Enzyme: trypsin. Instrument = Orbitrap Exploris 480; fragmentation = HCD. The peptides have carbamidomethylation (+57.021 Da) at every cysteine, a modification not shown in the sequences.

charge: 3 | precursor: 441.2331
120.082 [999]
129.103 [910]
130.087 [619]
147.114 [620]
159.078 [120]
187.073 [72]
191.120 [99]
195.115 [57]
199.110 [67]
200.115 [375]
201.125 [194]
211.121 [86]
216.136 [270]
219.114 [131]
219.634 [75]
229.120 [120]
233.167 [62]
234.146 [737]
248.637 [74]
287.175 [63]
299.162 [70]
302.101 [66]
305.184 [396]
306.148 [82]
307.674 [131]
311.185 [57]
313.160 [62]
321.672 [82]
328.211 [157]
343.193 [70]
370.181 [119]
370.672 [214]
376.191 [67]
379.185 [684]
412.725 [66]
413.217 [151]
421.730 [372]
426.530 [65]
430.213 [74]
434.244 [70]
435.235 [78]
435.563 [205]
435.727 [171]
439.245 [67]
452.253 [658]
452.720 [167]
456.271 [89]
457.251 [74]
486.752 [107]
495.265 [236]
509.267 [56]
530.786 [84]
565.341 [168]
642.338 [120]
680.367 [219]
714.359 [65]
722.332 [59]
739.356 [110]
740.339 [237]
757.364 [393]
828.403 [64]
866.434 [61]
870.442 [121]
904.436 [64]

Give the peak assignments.
ion	m/z
y1 +K	147.11
y2 +S	234.15
y3 +A	305.18
y5 +FL	565.34
b6	757.36
b6(2+)	379.19
b7 +F	904.44
b7(2+)	452.72
b8(2+) +L	509.27
y1-H2O	129.10
y1-NH3	130.09
y2-H2O	216.14
y3-H2O	287.18
y4-NH3(2+)	201.13
b6-H2O	739.36
b6-NH3	740.34
b6-H2O(2+)	370.18
b6-NH3(2+)	370.67
precursor-H2O(3+)	435.24
precursor-NH3(3+)	435.56
AS internal	159.08
imm F	120.08

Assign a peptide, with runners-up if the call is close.
EDREARFLASK
Posterior probability: 0.98

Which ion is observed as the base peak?
Identity of m/z 120.082: imm F - the immonium ion of phenylalanine.

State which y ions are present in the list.
y1, y2, y3 and y5.